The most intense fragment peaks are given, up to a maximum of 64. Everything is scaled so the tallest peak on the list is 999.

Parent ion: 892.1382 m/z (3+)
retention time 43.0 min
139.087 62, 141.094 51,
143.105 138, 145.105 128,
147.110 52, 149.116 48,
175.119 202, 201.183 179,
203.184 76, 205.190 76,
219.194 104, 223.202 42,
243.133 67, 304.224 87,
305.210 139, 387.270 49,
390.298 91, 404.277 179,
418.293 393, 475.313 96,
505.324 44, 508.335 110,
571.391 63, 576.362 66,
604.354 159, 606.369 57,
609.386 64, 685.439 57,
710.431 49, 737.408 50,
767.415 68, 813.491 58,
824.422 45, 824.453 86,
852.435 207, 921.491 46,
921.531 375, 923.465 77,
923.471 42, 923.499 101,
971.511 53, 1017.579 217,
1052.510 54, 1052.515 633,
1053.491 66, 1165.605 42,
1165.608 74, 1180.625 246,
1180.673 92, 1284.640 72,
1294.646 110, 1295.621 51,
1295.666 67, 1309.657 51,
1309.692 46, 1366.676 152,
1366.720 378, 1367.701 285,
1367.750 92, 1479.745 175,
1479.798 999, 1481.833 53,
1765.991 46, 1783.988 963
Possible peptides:
#1 [+304.2054]-VTTMDAELEFAIQPNTTGK[+304.2054] - very strong
Formula: C103[13C]14H192N28[15N]2O38S
Monoisotopic mass: 2673.4145 Da
Precursor error: -8.1 ppm
Explained intensity: 23%
Observed mass: 2673.393 Da
Stretches of unproven order: F10-Q13, P14-N15, G18-K19
Fragment assignments: y_2+ +GK[+304.2054] 508.335, y_3+ +T 609.386, y_4+ +T 710.431, y_6+ +PN 921.531, b_1+ +[+304.2054]-V 404.277, b_2+ +T 505.324, b_3+ +T 606.369, b_4+ +M 737.408, b_5+ +D 852.435, b_6+ +A 923.471, b_7+ +E 1052.515, b_8+ +L 1165.608, b_9+ +E 1294.646, intact tag 305.210

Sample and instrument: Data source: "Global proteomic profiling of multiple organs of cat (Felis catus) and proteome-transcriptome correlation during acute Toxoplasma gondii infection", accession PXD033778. In terms of species, the sample is from Felis catus. Enzyme used for proteolysis: trypsin. The spectra were recorded on TripleTOF 5600.